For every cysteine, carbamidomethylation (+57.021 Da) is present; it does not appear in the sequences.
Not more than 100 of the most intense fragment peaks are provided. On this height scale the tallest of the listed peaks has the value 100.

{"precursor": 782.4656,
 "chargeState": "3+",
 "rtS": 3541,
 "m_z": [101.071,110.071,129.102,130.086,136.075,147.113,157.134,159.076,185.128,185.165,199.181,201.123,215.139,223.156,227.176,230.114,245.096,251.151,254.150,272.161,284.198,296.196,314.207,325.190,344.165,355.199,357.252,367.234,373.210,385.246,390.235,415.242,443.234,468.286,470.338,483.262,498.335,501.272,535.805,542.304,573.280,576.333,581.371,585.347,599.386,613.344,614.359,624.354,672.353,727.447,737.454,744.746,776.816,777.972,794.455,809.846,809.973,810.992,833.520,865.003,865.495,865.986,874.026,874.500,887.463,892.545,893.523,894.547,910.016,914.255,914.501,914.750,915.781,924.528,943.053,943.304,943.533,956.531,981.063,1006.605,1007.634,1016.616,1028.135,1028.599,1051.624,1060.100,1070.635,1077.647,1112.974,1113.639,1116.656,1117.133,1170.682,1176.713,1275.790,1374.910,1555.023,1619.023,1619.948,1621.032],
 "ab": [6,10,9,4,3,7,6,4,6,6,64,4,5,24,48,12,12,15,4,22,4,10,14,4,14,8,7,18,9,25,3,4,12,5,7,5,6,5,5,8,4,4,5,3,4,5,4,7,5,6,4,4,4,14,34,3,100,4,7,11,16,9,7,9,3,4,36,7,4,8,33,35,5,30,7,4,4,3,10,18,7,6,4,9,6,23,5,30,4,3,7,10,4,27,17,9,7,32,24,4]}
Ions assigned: y1+ +K at 147.113, y5+ at 624.354, y7+ +GL at 794.455, y8+ +V at 893.523, y9+ +I at 1006.605, y10+ +A at 1077.647, y11+ +V at 1176.713, y12+ +V at 1275.790, y15++ +PM(+15.99)V at 809.973, y17++ +TQ at 924.528, y18++ +I at 981.063, y20++ +SA at 1060.100, y21++ +L at 1116.656, b2+ +IL at 227.176, b3+ +S at 314.207, b4+ +A at 385.246, b5+ +I at 498.335, b6+ +T at 599.386, b7+ +Q at 727.447, y1-H2O+ at 129.102, y1-NH3+ at 130.086, y15-CH4SO++ at 777.972, y16-H2O++ at 865.003, y16-NH3++ at 865.495, b3-H2O+ at 296.196, b4-H2O+ at 367.234, b6-H2O+ at 581.371, a2+ at 199.181, a4+ at 357.252, a5+ at 470.338, int. AI-CO at 157.134, int. SA at 159.076, int. AI at 185.128, int. LS at 201.123, int. IT at 215.139, int. TQ at 230.114, int. PM(+15.99) at 245.096, int. LSA-H2O at 254.150, int. LSA at 272.161, int. VAI at 284.198, int. PM(+15.99)V at 344.165, int. SAIT at 373.210, int. PM(+15.99)VV at 443.234, int. PM(+15.99)VVV at 542.304, int. PM(+15.99)VVVA at 613.344, imm(Q) at 101.071, imm(Y) at 136.075
Interpretation: ILSAITQPM(+15.99)VVVAIVGLYRTGK
How sure: probable, 90%
Could also be: none close
Error: +8.4 ppm; Cleavages seen: 15 of 21; Taxon: Homo sapiens; Measured neutral mass: 2344.375 Da; Order taken from the database: P8-V10, G16-L17, Y18-G21

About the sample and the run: The sample derives from Homo sapiens. The protease here was trypsin. Method used for fragmentation: HCD.